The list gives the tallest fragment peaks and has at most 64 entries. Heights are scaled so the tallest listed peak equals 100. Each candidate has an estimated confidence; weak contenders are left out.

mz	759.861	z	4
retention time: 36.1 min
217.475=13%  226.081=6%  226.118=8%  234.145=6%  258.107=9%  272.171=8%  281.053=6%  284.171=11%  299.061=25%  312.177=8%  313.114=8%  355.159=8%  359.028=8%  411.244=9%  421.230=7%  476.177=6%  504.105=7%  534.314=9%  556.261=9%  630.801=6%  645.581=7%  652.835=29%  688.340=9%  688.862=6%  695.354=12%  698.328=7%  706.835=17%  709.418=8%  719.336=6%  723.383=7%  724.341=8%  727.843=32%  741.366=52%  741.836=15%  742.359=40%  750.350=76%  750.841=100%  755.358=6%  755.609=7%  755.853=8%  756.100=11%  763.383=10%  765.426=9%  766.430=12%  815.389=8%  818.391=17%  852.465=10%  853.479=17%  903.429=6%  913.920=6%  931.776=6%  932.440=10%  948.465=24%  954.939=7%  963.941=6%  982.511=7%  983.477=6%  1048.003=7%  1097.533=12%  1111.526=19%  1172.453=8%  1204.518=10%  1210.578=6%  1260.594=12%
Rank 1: (ac)-NSSYVHGGVDASGKPQEAVYGQNDIHHK
Confidence: very low
Annotated peaks:
284.171	y2
421.230	y3
534.314	y4
763.383	y6
948.465	y8
1111.526	y9
556.261	y9++
1210.578	y10
818.391	y14++
815.389	y23+++
931.776	y26+++
913.920	b18++
226.081	b2-H2O
313.114	b3-H2O
476.177	b4-H2O
954.939	b19-NH3++
755.358	prec-H2O++++
755.609	prec-NH3++++

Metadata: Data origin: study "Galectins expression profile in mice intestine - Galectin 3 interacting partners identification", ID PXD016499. The sample analysed here came from Mus musculus. Conditions of this sample: strain: C57BL/6; material: jejunum enterocytes. Digestion was done with trypsin. Fragmentation by HCD.